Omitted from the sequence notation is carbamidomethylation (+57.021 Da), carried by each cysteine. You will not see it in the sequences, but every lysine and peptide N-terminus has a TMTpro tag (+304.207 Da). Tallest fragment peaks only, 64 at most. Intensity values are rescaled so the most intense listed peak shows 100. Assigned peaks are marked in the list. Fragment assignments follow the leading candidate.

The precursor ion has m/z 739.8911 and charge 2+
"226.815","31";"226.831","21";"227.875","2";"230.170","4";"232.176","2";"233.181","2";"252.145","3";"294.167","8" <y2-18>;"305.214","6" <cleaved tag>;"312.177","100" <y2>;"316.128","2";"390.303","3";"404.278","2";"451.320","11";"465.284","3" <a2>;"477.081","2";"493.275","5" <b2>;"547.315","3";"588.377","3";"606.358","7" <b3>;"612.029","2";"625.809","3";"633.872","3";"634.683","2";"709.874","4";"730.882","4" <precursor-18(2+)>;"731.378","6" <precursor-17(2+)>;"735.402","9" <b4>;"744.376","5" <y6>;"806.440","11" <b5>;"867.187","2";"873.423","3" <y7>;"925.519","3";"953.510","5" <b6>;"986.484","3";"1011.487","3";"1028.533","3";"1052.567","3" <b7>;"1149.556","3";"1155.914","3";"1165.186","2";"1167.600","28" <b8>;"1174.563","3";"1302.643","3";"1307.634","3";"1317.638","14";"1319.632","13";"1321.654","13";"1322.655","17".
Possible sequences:
1. GMLEAFVDHR, confident
Mods: only the fixed ones
Monoisotopic mass: 1477.7672 Da
Error: +0.3 ppm
Share of listed intensity explained: 51%
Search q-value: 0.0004
Protein match: DNA gyrase subunit A (gyrA, Q6MRR7)
Location: 350-359
Species: Bdellovibrio bacteriovorus

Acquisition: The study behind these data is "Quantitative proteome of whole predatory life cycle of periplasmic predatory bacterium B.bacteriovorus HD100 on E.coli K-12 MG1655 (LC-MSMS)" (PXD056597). The sample under study is from Bdellovibrio bacteriovorus HD100. The sample: strain: HD100 and K-12 MG1655; material: cell pellet; genotype: wild type; medium: Ca/HEPES buffer. The protein sample was treated with trypsin for digestion. The instrument in this experiment was Orbitrap Fusion Lumos.